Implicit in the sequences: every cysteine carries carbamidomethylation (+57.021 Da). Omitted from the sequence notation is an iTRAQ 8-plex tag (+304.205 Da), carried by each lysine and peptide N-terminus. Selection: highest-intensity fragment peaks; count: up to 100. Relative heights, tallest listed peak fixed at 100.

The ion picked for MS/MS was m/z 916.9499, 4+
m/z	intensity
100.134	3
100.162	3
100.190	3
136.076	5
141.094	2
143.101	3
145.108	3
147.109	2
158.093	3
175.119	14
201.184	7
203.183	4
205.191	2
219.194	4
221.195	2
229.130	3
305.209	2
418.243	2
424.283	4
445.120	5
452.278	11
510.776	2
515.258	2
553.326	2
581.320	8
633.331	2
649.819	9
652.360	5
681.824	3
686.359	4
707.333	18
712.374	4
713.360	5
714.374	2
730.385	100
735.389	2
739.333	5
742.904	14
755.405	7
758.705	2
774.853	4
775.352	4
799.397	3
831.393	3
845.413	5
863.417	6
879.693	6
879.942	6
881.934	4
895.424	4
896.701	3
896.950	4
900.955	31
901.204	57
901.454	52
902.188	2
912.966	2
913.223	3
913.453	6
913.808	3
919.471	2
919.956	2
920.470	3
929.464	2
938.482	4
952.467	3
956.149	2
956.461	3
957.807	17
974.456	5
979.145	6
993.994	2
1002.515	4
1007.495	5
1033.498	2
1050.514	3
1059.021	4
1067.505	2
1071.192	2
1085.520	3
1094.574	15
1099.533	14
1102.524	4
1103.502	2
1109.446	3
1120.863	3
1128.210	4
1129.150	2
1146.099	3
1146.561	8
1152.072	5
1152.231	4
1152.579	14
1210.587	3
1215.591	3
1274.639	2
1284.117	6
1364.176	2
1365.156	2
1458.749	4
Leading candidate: FEAM(+15.99)ERYDDAIQLYDRILQEDPTNTAAR
Match confidence: very high, 99%
Modified residues: oxidation on M4
Formula: C151[13C]7H246N43[15N]O54S
Monoisotopic mass: 3663.7782 Da
Error: -2.1 ppm
Protein match: ER membrane protein complex subunit 2 (Emc2, B0BNG0)
Precursor neutral mass: 3663.770 Da
Matched peaks:
175.119: y1 +R
418.243: y4 +TAA
633.331: y6 +TN
730.385: y7 +P
845.413: y8 +D
974.456: y9 +E
1102.524: y10 +Q
1215.591: y11 +L
742.904: y13(2+) +RI
881.934: y15(2+) +YD
938.482: y16(2+) +L
1002.515: y17(2+) +Q
1094.574: y19(2+) +AI
1152.072: y20(2+) +D
956.149: y24(3+)
452.278: b1 +F
581.320: b2 +E
652.360: b3 +A
799.397: b4 +M(+15.99)
681.824: b8(2+)
739.333: b9(2+) +D
774.853: b10(2+) +A
831.393: b11(2+) +I
895.424: b12(2+) +Q
1033.498: b14(2+) +LY
979.145: b21(3+)
158.093: y1-NH3
229.130: y2-NH3
515.258: y5-NH3
712.374: y7-H2O
713.360: y7-NH3
956.461: y9-H2O
929.464: y16-H2O(2+)
993.994: y17-NH3(2+)
735.389: b4-CH4SO
1067.505: b6-NH3
424.283: a1
553.326: a2
900.955: precursor-CH4SO(4+)
136.076: Imm-Y
305.209: intact tag
714.374: y7-NH3 iso1
775.352: b10(2+) iso1
901.204: precursor-CH4SO(4+) iso1
901.454: precursor-CH4SO(4+) iso2

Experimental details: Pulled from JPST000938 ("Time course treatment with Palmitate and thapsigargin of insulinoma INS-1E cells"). Organism(s): Rattus rattus. Sample conditions: material: INS-1E insulinoma cells; strain: INS-1E. The peptides come from proteins digested with trypsin. Instrument: LTQ Orbitrap Velos (fragmentation by HCD).